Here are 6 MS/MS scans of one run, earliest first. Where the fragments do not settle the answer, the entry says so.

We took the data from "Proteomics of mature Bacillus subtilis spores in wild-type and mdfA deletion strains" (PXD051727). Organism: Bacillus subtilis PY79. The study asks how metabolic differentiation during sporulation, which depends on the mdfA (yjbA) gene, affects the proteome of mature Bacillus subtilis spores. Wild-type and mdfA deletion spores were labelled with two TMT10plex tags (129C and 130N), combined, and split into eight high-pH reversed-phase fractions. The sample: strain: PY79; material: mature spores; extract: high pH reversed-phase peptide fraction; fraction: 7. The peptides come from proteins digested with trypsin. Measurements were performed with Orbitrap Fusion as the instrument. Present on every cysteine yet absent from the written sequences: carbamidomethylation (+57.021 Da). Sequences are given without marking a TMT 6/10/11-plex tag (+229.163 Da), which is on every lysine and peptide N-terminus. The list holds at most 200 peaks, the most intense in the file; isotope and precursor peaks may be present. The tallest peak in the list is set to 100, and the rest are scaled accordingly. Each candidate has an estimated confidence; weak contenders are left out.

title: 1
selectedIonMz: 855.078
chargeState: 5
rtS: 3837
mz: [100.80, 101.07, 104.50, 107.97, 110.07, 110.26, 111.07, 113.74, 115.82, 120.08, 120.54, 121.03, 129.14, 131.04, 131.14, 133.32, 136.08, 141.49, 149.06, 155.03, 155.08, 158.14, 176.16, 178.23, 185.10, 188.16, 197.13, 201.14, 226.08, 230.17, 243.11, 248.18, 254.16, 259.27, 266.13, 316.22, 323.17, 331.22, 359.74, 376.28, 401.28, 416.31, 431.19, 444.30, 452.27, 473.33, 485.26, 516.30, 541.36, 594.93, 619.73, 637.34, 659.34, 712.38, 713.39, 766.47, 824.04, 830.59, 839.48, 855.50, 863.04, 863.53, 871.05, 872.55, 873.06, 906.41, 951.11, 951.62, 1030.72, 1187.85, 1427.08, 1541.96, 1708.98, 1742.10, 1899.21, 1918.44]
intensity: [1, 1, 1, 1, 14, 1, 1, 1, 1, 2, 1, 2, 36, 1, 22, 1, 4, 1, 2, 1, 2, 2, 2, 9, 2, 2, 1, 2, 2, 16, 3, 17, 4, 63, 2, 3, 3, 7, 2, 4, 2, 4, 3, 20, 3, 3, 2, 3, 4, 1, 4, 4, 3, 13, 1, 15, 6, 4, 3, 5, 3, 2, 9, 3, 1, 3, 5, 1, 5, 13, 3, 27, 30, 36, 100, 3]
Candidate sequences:
  TLPPQHQNQQPGFEYLM(+15.99)DPRPVFDKPKK selected as M+3: 50%
  TLPPQHQNQQP(+15.99)GFEYLMDPRPVFDKPKK selected as M+3: 40%
Fragment annotation (top candidate):
* 101.07 = Q immonium
* 110.07 = H immonium
* 111.07 = H immonium M+1
* 120.08 = F immonium
* 129.14 = tag reporter
* 131.14 = tag reporter
* 136.08 = Y immonium
* 230.17 = tag ion
* 323.17 = PPQ internal
* 331.22 = b1
* 376.28 = y1
* 416.31 = a2
* 431.19 = PGFE internal
* 444.30 = b2
* 452.27 = b6^2
* 516.30 = b7^2
* 541.36 = b3
* 637.34 = b9^2
* 712.38 = PRPVFD internal
* 713.39 = PRPVFD internal M+1
* 766.47 = b5
* 830.59 = y3
* 1187.85 = y4
* 1899.21 = y10

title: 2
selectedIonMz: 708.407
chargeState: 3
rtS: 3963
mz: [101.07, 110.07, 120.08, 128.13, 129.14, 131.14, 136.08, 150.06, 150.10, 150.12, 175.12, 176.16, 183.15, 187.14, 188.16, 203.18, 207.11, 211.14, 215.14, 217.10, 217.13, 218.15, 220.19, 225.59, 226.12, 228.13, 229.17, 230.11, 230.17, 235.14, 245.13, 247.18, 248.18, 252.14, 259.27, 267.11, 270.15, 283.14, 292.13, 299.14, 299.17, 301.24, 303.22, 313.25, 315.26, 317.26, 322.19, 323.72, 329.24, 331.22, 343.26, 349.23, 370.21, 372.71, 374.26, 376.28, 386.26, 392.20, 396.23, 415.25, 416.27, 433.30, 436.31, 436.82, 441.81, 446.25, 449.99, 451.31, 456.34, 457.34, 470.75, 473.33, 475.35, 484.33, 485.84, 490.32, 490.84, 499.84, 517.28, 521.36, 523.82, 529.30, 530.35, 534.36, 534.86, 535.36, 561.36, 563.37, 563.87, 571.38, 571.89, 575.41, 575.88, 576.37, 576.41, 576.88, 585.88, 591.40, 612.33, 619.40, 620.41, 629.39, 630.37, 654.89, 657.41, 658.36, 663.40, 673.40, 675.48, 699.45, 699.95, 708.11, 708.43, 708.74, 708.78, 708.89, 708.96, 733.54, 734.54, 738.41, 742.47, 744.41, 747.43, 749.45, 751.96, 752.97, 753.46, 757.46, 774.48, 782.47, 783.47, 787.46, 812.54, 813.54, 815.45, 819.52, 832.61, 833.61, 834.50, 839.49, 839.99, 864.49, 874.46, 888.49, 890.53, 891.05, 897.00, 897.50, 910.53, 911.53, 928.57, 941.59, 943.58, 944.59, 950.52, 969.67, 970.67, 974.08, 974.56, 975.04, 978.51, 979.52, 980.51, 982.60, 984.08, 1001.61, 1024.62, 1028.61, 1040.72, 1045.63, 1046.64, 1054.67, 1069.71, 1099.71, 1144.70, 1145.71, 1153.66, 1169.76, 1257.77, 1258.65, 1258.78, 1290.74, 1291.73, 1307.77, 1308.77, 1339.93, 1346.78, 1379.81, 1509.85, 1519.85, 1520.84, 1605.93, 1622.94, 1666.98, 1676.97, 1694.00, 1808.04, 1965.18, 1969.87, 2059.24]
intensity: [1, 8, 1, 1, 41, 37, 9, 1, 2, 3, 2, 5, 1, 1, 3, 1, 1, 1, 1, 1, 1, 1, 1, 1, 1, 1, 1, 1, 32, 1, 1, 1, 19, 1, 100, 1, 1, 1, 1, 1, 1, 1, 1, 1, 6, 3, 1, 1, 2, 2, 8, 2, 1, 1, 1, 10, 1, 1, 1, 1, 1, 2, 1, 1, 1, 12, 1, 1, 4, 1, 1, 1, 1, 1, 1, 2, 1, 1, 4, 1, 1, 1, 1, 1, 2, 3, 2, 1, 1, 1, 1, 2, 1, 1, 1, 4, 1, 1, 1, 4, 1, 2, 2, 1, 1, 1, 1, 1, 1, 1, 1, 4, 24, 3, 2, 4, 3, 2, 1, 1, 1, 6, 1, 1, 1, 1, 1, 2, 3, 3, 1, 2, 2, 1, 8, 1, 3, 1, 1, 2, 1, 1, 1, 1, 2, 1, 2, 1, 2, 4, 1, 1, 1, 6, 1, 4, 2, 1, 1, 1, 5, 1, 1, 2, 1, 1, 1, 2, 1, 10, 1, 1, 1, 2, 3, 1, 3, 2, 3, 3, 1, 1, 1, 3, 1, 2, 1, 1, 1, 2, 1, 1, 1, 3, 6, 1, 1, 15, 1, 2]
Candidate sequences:
  TN(+0.98)ALNAYVTGIGANKR selected as M+1: 90%
Fragment annotation:
* 128.13 = tag reporter
* 129.14 = tag reporter
* 131.14 = tag reporter
* 136.08 = Y immonium
* 175.12 = y1
* 228.13 = GIG internal
* 230.17 = tag ion
* 299.17 = ALN internal
* 303.22 = a1
* 323.72 = y3^2
* 331.22 = b1
* 370.21 = ALNA internal
* 446.25 = b2
* 517.28 = b3
* 629.39 = y3-NH3
* 630.37 = b4
* 699.45 = y4-H2O
* 738.41 = y12-NH3^2
* 744.41 = b5
* 757.46 = y5-NH3
* 774.48 = y5
* 787.46 = a6
* 815.45 = b6
* 944.59 = y7
* 950.52 = a7
* 974.56 = b15^2
* 978.51 = b7
* 979.52 = b7 M+1
* 1028.61 = y8-NH3
* 1045.63 = y8
* 1046.64 = y8 M+1
* 1144.70 = y9
* 1145.71 = y9 M+1
* 1290.74 = y10-NH3
* 1307.77 = y10
* 1308.77 = y10 M+1
* 1605.93 = y13
* 1676.97 = y14

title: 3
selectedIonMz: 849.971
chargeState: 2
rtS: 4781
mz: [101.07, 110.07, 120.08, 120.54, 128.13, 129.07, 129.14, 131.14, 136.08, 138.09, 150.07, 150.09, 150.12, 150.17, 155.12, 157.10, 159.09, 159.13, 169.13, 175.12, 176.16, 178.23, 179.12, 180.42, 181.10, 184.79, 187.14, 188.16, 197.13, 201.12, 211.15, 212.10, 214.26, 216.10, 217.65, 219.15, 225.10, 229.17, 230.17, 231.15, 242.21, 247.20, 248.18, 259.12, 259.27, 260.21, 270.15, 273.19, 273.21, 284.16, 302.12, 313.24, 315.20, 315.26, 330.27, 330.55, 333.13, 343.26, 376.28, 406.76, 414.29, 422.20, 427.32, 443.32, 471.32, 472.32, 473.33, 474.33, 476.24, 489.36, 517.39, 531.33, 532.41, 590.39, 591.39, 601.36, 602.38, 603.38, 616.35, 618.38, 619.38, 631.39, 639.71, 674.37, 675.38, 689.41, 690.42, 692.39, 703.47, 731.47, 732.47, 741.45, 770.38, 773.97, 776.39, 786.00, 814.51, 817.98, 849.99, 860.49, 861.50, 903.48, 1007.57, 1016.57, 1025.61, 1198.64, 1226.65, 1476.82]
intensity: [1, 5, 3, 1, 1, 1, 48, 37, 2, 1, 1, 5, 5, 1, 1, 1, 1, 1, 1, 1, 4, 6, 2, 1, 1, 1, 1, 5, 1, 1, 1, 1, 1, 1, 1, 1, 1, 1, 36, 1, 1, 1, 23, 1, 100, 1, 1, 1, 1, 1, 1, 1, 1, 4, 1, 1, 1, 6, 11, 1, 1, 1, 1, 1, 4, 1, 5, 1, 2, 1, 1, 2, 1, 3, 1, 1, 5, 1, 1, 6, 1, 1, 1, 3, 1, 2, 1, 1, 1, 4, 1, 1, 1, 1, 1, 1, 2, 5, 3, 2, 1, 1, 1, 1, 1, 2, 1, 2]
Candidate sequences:
  LQFLM(+15.99)MSPEK selected as M+1: 70%
  LQFLMM(+15.99)SPEK selected as M+1: 30%
Fragment annotation (top candidate):
* 101.07 = Q immonium
* 120.08 = F immonium
* 128.13 = tag reporter
* 129.14 = tag reporter
* 131.14 = tag reporter
* 230.17 = tag ion
* 315.26 = a1
* 343.26 = b1
* 376.28 = y1
* 443.32 = a2
* 471.32 = b2
* 472.32 = b2 M+1
* 590.39 = a3
* 591.39 = a3 M+1
* 601.36 = b3-NH3
* 602.38 = y3
* 603.38 = y3 M+1
* 618.38 = b3
* 619.38 = b3 M+1
* 689.41 = y4
* 690.42 = y4 M+1
* 703.47 = a4
* 731.47 = b4
* 732.47 = b4 M+1
* 860.49 = b5-H2O
* 861.50 = b5-H2O M+1
* 903.48 = y6-CH4SO
* 1016.57 = y7-CH4SO

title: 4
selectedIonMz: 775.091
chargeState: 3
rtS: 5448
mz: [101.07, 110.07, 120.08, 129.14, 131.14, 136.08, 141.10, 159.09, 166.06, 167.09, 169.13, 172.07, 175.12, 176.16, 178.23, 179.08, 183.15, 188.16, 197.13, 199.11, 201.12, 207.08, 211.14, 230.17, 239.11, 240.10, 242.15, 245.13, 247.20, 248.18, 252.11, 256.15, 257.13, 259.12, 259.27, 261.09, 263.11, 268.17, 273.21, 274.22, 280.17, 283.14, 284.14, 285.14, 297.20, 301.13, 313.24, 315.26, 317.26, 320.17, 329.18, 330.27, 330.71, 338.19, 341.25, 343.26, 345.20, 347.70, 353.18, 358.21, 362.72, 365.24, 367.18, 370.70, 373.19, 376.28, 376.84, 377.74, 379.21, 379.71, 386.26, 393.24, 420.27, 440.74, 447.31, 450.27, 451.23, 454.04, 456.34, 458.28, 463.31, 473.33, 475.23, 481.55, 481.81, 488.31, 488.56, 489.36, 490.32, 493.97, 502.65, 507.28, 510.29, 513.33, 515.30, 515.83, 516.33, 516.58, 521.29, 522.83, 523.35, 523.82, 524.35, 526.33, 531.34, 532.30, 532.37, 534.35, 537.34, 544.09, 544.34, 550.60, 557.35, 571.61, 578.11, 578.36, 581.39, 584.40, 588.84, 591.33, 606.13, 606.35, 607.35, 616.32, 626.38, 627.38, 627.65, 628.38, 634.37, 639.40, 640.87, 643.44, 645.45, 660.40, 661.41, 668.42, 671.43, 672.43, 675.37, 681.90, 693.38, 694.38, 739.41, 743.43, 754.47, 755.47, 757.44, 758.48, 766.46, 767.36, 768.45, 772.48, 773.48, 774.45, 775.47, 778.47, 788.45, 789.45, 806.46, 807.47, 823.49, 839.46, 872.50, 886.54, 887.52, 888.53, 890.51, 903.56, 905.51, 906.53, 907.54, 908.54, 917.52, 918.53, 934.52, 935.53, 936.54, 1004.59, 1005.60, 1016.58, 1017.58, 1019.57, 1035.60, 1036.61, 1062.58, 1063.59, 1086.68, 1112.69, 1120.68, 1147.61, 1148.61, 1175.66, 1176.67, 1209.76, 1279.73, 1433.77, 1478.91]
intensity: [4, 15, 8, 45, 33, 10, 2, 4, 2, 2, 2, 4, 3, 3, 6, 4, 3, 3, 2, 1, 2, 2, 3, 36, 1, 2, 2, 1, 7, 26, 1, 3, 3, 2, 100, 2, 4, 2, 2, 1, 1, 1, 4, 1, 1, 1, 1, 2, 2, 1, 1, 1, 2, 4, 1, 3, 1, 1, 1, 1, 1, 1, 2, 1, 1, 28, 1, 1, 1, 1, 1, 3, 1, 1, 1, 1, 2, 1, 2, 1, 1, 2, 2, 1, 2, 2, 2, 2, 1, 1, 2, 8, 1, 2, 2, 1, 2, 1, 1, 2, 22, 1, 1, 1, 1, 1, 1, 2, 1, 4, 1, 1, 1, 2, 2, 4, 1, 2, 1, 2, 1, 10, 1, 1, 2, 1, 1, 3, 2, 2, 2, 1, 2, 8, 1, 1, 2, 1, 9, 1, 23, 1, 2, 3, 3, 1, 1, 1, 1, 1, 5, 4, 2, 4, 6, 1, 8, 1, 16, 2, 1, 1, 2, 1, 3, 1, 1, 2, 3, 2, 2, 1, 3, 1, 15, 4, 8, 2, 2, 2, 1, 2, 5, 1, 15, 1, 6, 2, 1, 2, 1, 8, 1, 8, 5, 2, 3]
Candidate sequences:
  YNVSLQQLMELNHFK selected as M+1: 99%
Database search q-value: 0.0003
Fragment annotation:
* 101.07 = Q immonium
* 110.07 = H immonium
* 120.08 = F immonium
* 129.14 = tag reporter
* 131.14 = tag reporter
* 136.08 = Y immonium
* 230.17 = tag ion
* 329.18 = SLQ internal
* 330.71 = y3^2
* 365.24 = a1
* 373.19 = QLM internal
* 376.28 = y1
* 379.21 = y4-NH3^2
* 379.71 = y4-NH3^2 M+1
* 393.24 = b1
* 507.28 = b2
* 523.35 = y2
* 524.35 = y2 M+1
* 578.36 = a3
* 606.35 = b3
* 607.35 = b3 M+1
* 660.40 = y3
* 661.41 = y3 M+1
* 675.37 = b4-H2O
* 693.38 = b4
* 694.38 = b4 M+1
* 778.47 = a5
* 788.45 = b5-H2O
* 789.45 = b5-H2O M+1
* 806.46 = b5
* 807.47 = b5 M+1
* 906.53 = a6
* 934.52 = b6
* 935.53 = b6 M+1
* 1016.58 = y6
* 1017.58 = y6 M+1
* 1062.58 = b7
* 1063.59 = b7 M+1
* 1147.61 = y7
* 1148.61 = y7 M+1
* 1175.66 = b8
* 1176.67 = b8 M+1

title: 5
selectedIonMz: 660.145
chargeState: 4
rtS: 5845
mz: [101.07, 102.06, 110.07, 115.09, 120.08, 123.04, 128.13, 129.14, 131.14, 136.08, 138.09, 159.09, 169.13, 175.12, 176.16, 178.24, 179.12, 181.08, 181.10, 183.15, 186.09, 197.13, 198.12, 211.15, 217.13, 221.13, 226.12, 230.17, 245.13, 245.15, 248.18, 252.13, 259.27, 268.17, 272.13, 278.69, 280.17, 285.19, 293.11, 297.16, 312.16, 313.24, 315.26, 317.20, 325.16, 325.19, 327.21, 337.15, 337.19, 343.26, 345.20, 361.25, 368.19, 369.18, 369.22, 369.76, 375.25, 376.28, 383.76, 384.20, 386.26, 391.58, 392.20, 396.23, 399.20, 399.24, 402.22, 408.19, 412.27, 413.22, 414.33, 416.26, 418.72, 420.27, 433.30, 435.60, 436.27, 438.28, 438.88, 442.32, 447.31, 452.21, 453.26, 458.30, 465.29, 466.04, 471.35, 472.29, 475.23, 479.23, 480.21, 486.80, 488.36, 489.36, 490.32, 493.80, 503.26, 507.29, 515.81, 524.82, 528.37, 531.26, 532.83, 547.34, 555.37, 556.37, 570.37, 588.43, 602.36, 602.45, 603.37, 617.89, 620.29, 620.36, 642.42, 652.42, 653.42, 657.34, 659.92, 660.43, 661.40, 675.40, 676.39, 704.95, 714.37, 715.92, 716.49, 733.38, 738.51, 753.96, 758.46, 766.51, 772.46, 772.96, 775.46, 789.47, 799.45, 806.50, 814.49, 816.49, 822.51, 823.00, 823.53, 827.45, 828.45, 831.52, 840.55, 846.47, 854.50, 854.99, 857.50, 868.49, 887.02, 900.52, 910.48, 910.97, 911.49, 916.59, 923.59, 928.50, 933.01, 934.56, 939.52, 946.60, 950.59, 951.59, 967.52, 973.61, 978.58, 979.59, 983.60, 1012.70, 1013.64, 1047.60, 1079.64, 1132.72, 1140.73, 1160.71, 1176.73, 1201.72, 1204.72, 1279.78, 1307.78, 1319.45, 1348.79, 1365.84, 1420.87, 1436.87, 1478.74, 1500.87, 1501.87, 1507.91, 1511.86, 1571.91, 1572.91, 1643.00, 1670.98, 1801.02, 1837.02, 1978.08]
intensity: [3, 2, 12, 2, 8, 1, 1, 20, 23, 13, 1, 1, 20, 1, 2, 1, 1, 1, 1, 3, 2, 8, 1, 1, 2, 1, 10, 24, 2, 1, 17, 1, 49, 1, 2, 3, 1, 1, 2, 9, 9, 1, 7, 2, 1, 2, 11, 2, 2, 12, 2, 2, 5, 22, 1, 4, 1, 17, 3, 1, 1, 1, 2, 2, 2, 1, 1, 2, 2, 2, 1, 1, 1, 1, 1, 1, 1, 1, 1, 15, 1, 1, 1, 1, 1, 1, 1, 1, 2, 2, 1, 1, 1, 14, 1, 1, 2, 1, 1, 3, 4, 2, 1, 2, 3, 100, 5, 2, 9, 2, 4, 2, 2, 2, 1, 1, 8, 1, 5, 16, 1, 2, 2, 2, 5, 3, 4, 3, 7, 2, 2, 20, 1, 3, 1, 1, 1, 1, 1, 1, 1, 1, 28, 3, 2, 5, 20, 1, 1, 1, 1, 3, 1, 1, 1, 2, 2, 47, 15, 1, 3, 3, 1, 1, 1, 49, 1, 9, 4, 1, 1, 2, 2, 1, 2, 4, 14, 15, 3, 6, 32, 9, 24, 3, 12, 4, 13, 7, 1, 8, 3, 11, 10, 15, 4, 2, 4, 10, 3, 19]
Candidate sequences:
  TKIDPFFLHTFDNIIK selected as M+1: 99%
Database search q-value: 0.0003
Fragment annotation:
* 110.07 = H immonium
* 120.08 = F immonium
* 128.13 = tag reporter
* 129.14 = tag reporter
* 131.14 = tag reporter
* 230.17 = tag ion
* 376.28 = y1
* 416.26 = y5^2
* 471.35 = y2-H2O
* 489.36 = y2
* 602.45 = y3
* 716.49 = y4
* 814.49 = y5-NH3
* 831.52 = y5
* 916.59 = b4
* 978.58 = y6
* 979.59 = y6 M+1
* 1013.64 = b5
* 1079.64 = y7
* 1132.72 = a6
* 1160.71 = b6
* 1279.78 = a7
* 1307.78 = b7
* 1420.87 = b8

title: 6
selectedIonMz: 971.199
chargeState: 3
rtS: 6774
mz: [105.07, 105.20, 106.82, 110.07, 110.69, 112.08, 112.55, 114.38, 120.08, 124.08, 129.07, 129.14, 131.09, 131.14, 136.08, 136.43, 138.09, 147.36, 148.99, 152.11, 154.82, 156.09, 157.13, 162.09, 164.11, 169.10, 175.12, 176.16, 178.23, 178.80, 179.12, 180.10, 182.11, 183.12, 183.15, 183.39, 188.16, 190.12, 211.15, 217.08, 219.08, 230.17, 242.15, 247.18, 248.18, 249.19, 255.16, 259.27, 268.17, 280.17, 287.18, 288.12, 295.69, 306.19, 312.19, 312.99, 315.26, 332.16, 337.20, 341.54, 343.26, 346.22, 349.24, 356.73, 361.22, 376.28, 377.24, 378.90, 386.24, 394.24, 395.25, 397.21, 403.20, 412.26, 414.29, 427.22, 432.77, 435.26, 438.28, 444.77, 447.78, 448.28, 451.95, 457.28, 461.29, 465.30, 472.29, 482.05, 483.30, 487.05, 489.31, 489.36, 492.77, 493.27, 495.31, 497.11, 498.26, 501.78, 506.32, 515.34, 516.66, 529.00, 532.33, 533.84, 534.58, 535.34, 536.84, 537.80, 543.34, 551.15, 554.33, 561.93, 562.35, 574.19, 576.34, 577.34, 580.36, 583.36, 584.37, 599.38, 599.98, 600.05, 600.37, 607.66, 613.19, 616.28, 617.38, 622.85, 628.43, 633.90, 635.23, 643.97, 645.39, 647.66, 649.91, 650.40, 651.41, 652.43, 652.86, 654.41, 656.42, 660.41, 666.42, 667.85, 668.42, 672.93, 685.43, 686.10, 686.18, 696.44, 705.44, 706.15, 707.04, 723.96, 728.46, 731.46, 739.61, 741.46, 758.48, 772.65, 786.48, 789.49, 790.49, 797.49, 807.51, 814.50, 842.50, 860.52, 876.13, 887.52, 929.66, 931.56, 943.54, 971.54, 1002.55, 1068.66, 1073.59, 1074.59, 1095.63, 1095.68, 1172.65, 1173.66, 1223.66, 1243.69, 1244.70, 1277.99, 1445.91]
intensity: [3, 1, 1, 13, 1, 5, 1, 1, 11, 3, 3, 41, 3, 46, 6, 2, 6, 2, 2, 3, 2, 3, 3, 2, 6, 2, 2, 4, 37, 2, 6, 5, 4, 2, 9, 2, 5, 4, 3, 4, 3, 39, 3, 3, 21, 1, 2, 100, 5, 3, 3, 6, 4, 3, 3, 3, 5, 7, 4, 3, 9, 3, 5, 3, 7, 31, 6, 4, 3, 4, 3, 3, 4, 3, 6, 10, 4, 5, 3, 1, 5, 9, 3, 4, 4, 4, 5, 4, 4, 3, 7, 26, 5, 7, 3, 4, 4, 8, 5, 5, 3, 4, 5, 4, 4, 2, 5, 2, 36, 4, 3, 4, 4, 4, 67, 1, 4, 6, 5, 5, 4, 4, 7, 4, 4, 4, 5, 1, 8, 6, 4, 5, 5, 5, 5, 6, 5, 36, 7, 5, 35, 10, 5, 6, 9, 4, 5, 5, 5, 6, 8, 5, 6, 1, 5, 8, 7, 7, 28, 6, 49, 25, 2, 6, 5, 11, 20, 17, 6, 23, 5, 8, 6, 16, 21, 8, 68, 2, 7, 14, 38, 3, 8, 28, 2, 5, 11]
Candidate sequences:
  FAQPITDAVALM(+15.99)AIEYAAHYIK selected as M+1: 99%
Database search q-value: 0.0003
Fragment annotation:
* 110.07 = H immonium
* 120.08 = F immonium
* 129.14 = tag reporter
* 131.14 = tag reporter
* 136.08 = Y immonium
* 230.17 = tag ion
* 288.12 = TDA internal
* 312.19 = PIT internal
* 332.16 = ALM(+15.99) internal
* 349.24 = a1
* 376.28 = y1
* 377.24 = b1
* 403.20 = ALM(+15.99)A internal
* 427.22 = PITD internal
* 448.28 = b2
* 489.36 = y2
* 498.26 = PITDA internal
* 576.34 = b3
* 577.34 = b3 M+1
* 652.43 = y3
* 758.48 = a5
* 786.48 = b5
* 789.49 = y4
* 790.49 = y4 M+1
* 860.52 = y5
* 887.52 = b6
* 931.56 = y6
* 1002.55 = b7
* 1073.59 = b8
* 1074.59 = b8 M+1
* 1172.65 = b9
* 1173.66 = b9 M+1
* 1223.66 = y8
* 1243.69 = b10
* 1244.70 = b10 M+1